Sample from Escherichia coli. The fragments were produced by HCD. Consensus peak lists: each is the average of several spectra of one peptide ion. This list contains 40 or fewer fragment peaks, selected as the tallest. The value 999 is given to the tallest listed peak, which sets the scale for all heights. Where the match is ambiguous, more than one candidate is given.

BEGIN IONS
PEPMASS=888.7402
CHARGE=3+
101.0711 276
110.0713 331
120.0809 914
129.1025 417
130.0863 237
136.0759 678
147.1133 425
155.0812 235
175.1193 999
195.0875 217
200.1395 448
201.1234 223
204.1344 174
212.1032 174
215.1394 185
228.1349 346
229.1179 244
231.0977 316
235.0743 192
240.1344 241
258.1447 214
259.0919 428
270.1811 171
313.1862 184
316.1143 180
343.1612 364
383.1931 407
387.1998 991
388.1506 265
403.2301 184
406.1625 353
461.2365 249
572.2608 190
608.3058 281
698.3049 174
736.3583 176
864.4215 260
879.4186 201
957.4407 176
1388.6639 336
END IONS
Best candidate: EEFLADNPGIDAEN(deam)ANVQQFN(deam)AQK
Conf.: 0.35
Other possibilities: EEFLADN(deam)PGIDAENANVQQFN(deam)AQK (confidence 0.30); EEFLADNPGIDAENAN(deam)VQQFN(deam)AQK (confidence 0.25)
Same sequence; the site is what is uncertain.
Peaks accounted for (top candidate): [(147.1133, "y1"), (461.2365, "y4"), (608.3058, "y5"), (736.3583, "y6"), (864.4215, "y7"), (259.0919, "b2"), (406.1625, "b3"), (129.1025, "y1-18"), (130.0863, "y1-17"), (258.1447, "y2-17"), (388.1506, "b3-18"), (231.0977, "a2"), (316.1143, "internal DAE"), (383.1931, "internal PGID"), (101.0711, "Q immonium"), (120.0809, "F immonium")]